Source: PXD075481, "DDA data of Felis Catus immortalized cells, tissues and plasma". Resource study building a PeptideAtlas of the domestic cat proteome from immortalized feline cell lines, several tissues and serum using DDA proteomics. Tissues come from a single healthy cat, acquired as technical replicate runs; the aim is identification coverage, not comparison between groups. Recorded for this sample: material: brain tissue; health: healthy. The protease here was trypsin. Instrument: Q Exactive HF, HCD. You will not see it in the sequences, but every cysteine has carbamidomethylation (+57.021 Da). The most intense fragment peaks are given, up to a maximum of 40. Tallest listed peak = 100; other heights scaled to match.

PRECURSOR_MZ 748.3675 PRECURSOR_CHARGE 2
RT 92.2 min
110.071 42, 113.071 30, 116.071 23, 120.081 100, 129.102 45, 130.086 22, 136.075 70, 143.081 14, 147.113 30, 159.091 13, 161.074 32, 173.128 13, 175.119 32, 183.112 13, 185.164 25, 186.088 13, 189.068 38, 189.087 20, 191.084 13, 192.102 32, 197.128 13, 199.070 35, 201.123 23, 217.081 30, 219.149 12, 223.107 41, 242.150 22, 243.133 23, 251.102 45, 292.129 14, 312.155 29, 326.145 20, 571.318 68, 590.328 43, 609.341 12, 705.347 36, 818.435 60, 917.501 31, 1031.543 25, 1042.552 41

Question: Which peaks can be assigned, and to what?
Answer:
175.119	y1 +R
590.328	y5
705.347	y6 +D
818.435	y7 +L
917.501	y8 +V
1031.543	y9 +N
189.068	b2 +GM
161.074	a2
120.081	immonium F

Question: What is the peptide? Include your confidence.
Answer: GMEFNVLDSLNTR - 0.99

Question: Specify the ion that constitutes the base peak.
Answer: The ion at m/z 120.081 is immonium F, corresponding to the immonium ion of phenylalanine.